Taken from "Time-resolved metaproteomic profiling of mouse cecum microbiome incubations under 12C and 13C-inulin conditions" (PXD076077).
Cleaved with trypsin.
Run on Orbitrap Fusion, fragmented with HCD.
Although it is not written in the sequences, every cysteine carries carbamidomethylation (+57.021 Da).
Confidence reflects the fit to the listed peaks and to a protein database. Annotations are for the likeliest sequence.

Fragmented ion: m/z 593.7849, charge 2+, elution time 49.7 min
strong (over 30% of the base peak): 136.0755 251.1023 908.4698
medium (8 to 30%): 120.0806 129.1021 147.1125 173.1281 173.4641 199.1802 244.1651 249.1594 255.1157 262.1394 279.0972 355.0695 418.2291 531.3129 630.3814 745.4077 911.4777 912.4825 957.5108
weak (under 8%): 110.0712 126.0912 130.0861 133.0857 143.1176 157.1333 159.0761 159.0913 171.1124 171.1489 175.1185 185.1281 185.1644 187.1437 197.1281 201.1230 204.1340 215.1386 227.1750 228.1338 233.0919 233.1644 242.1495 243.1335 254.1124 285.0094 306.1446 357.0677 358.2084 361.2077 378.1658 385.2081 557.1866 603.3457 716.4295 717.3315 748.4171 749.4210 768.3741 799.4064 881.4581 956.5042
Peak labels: 147.11 [y1 +K], 262.14 [y2 +D], 361.21 [y3 +V], 418.23 [y4 +G], 531.31 [y5 +L], 630.38 [y6 +V], 745.41 [y7 +D], 908.47 [y8 +Y], 279.10 [b2 +DY], 557.19 [b4 +YD], 129.10 [y1-H2O], 130.09 [y1-NH3], 251.10 [a2], 143.12 [int LG-CO], 171.11 [int LG], 378.17 [int YDV], 385.21 [int DVLG], 136.08 [Imm-Y]
Assignment: DYYDVLGVDK
Confidence in the match: 99%
PTMs: none | Chemical formula: C54H79N11O19 | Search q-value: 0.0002 | Measured neutral mass: 1185.555 Da